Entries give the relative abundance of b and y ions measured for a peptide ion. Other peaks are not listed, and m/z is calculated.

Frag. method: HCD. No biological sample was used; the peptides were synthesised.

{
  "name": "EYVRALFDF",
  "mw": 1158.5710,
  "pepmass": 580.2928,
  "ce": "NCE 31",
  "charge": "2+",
  "peak_list": [[166.086, 100, "y(1)"], [281.113, 37, "y(2)"], [732.404, 47, "b(6)"], [994.499, 44, "b(8)"]]
}

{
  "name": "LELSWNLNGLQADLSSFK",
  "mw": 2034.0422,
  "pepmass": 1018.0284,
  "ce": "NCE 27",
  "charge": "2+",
  "peak_list": [[147.113, 14, "y(1)"], [243.134, 30, "b(2)"], [294.181, 10, "y(2)"], [356.218, 15, "b(3)"], [381.213, 18, "y(3)"], [443.250, 19, "b(4)"], [468.245, 28, "y(4)"], [581.329, 21, "y(5)"], [629.329, 6, "b(5)"], [696.356, 21, "y(6)"], [743.372, 20, "b(6)"], [767.393, 34, "y(7)"], [796.907, 40, "y(14)²⁺"], [840.423, 31, "y(15)²⁺"], [856.456, 19, "b(7)"], [895.452, 39, "y(8)"], [896.965, 35, "y(16)²⁺"], [961.486, 11, "y(17)²⁺"], [1008.536, 32, "y(9)"], [1065.557, 70, "y(10)"], [1179.600, 100, "y(11)"], [1292.684, 52, "y(12)"], [1406.727, 56, "y(13)"], [1592.807, 13, "y(14)"], [1679.839, 14, "y(15)"]]
}

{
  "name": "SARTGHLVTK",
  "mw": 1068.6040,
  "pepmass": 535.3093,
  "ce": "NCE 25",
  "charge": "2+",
  "peak_list": [[147.113, 44, "y(1)"], [248.160, 97, "y(2)"], [305.656, 8, "b(6)²⁺"], [347.229, 21, "y(3)"], [362.198, 35, "b(7)²⁺"], [411.733, 41, "b(8)²⁺"], [462.257, 58, "b(9)²⁺"], [610.306, 9, "b(6)"], [723.390, 23, "b(7)"], [822.458, 100, "b(8)"], [923.506, 18, "b(9)"]]
}

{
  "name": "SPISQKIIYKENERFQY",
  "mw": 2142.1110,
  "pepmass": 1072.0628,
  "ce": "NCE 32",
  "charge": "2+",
  "peak_list": [[185.092, 100, "b(2)"], [298.176, 85, "b(3)"], [385.208, 52, "b(4)"], [513.267, 32, "b(5)"], [613.309, 45, "y(4)"], [641.362, 30, "b(6)"], [742.352, 11, "y(5)"], [754.446, 45, "b(7)"], [815.933, 6, "y(12)²⁺"], [856.395, 37, "y(6)"], [867.530, 14, "b(8)"], [985.437, 33, "y(7)"]]
}

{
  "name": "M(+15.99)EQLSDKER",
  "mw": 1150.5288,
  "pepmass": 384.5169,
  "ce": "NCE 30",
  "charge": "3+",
  "peak_list": [[175.119, 70, "y(1)"], [216.632, 26, "y(3)²⁺"], [274.145, 26, "y(4)²⁺"], [277.085, 8, "b(2)"], [304.162, 85, "y(2)"], [317.661, 77, "y(5)²⁺"], [374.203, 45, "y(6)²⁺"], [405.144, 8, "b(3)"], [432.257, 86, "y(3)"], [438.233, 3, "y(7)²⁺"], [502.754, 4, "y(8)²⁺"], [547.283, 62, "y(4)"], [634.315, 100, "y(5)"], [747.400, 32, "y(6)"]]
}

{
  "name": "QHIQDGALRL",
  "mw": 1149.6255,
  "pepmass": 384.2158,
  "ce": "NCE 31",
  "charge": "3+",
  "peak_list": [[132.102, 30, "y(1)"], [266.125, 23, "b(2)"], [288.203, 74, "y(2)"], [379.209, 35, "b(3)"], [401.287, 100, "y(3)"], [472.324, 42, "y(4)"], [529.346, 54, "y(5)"], [644.373, 24, "y(6)"]]
}